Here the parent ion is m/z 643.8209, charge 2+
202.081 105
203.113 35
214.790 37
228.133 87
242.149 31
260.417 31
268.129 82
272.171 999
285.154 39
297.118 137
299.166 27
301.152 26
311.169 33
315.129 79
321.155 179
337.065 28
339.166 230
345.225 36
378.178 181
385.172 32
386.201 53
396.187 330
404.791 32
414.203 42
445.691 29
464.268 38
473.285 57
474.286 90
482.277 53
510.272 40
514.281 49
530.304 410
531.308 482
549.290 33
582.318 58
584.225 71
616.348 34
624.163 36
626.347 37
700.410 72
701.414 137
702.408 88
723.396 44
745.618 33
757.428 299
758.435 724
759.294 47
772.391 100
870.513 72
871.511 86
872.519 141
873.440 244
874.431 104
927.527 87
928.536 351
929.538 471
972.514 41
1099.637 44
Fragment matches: y2 +PR at 272.171, y6 at 772.391, y7 +T at 873.440, y8 +V at 972.514, b3 +(ac)-ASN at 315.129, b4 +V at 414.203, b3-H2O at 297.118, b4-H2O at 396.187, a4 at 386.201, internal SNV at 301.152
Assignment: (ac)-ASNVTNK(ac)TDPR
ID confidence: fairly high, 90%
Competing matches: -
Modifications: acetylation on the N-terminus and acetylation on K7
Elemental formula: C52H87N17O21
Monoisotopic mass: 1285.6262 Da
Precursor mass error: +0.8 ppm
Bonds covered: 4 of 10
Protein: Heterogeneous nuclear ribonucleoproteins C1/C2 (HNRNPC, P07910)
Residues: 2-12
Protein's organism: Homo sapiens
Precursor neutral mass: 1285.627 Da
Stretches of unproven order: A1-N3, N6-D9, P10-R11

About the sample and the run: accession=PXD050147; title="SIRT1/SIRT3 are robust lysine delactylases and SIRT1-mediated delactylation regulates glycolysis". Organism(s): Homo sapiens. Sample details: strain: HepG2; material: cells; health: hepatoblastoma; genotype: wild type; extract: lysine acetylation peptide enrichment (pan anti-Kac). Enzyme used for proteolysis: trypsin. Instrument = Q Exactive HF; fragmentation = HCD.